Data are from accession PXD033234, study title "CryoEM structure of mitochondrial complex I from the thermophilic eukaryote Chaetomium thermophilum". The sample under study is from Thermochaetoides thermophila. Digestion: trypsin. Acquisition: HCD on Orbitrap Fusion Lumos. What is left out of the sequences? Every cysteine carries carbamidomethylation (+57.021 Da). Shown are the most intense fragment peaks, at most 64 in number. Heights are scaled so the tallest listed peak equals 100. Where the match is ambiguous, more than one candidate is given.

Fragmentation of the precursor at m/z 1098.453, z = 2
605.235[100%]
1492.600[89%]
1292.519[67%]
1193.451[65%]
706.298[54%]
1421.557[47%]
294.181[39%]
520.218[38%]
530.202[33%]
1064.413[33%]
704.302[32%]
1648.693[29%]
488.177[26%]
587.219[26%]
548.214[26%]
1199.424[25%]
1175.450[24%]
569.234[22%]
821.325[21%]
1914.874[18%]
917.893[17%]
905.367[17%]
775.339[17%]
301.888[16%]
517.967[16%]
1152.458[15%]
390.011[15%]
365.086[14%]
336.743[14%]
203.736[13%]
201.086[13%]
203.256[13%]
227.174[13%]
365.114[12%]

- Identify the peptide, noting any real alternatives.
  (pyro)-QYSWGVAEVENEDHCDFK
How sure: 0.99
Other candidates: none found

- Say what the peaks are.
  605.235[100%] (b5+)
1492.600[89%] (y12+)
1292.519[67%] (y10+)
1193.451[65%] (y9+)
706.298[54%] (y5+)
1421.557[47%] (y11+)
294.181[39%] (y2+)
520.218[38%] (a4+)
530.202[33%] (b4-H2O+)
1064.413[33%] (y8+)
704.302[32%] (b6+)
1648.693[29%] (y14+)
488.177[26%] (none)
587.219[26%] (b5-H2O+)
548.214[26%] (b4+)
1199.424[25%] (none)
1175.450[24%] (y9-H2O+)
569.234[22%] (y4+)
821.325[21%] (y6+)
1914.874[18%] (none)
917.893[17%] (y15++)
905.367[17%] (none)
775.339[17%] (b7+)
301.888[16%] (none)
517.967[16%] (none)
1152.458[15%] (none)
390.011[15%] (none)
365.086[14%] (none)
336.743[14%] (none)
203.736[13%] (none)
201.086[13%] (int AE)
203.256[13%] (none)
227.174[13%] (none)
365.114[12%] (none)

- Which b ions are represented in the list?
  b4, b5, b6 and b7.